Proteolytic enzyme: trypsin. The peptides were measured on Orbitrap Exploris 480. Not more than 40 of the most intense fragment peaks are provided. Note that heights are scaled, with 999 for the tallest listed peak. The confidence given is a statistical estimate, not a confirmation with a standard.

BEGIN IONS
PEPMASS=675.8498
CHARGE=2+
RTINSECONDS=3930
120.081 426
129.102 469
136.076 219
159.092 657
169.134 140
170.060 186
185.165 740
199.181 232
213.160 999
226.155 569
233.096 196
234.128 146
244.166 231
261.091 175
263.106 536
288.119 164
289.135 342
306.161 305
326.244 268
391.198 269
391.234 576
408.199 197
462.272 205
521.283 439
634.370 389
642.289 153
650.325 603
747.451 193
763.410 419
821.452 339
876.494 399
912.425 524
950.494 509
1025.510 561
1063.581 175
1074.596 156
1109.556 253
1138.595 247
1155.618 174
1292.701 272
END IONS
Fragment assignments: 391.234 = y3, 1109.556 = y9, 129.102 = y1-H2O, 120.081 = imm. F
Match: IQDFVEVELMK
Match confidence: 0.60
Close rivals: TGEIESFEALVR, 0.20; another sequence or form, 0.20
The evidence is split between these peptides.